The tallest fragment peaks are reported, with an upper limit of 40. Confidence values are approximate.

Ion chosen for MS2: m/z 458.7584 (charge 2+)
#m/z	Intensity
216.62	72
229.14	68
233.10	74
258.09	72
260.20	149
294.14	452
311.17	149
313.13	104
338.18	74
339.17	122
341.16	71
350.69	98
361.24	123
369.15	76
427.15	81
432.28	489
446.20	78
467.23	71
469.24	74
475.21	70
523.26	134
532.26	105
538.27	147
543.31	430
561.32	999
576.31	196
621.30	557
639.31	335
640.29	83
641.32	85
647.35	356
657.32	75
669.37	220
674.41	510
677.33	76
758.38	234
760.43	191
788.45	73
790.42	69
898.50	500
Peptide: QNIEATIK
Confidence in the match: almost certain, 99%
Elemental formula: C39H69N11O14
Monoisotopic mass: 915.5025 Da
Precursor error: -0.3 ppm
Bonds covered: 6 of 7
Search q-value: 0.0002
Protein match: Peptidoglycan-binding protein, hypothetical (BruAb1_0779, Q57DY7)
Order not fixed by the main ion series: I7-K8
Peak assignments: y2 (260.20) | y3 (361.24) | y4 (432.28) | y5 (561.32) | y6 (674.41) | y7 (788.45) | b6 (657.32) | y5-H2O (543.31) | b3-H2O (338.18) | b3-NH3 (339.17) | b4-H2O (467.23) | b5-H2O (538.27) | b6-H2O (639.31) | b6-NH3 (640.29)

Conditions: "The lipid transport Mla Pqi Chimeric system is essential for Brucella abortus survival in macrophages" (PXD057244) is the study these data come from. organism=Brucella abortus. The sample: material: cell lysate; extract: Strep-tag affinity pull-down of MpcA (MagStrep XT beads). Cleaved with trypsin. Acquisition was done on timsTOF Pro.